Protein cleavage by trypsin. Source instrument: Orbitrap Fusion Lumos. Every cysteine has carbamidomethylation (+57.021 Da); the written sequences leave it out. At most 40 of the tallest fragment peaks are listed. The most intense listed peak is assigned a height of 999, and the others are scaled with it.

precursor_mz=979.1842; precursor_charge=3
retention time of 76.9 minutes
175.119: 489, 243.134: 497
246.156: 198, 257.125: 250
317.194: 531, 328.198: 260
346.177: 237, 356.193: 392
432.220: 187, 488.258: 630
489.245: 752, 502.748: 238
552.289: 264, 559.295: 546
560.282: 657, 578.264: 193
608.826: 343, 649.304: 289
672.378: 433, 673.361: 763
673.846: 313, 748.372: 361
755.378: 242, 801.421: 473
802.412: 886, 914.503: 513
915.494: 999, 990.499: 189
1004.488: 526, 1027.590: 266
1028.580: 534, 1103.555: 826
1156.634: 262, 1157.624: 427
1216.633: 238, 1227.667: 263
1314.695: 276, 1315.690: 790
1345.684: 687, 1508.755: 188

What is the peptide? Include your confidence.
- VGAGAPVYM[Oxidation]AAVLEYLTAEVLELAGNAAR	0.99

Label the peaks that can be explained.
175.12: y1+
246.16: y2+
257.13: int NAA
317.19: y3+
328.20: a5+
356.19: b5+
488.26: y5+
559.30: y6+
578.26: int PVYM[Oxidation]A
649.30: int PVYM[Oxidation]AA
672.38: y7+
801.42: y8+
914.50: y9+
1004.49: b11+
1103.56: b12+
1216.63: b13+
1314.70: y13+
1345.68: b14+
1508.76: b15+

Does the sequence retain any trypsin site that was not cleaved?
Count: 0.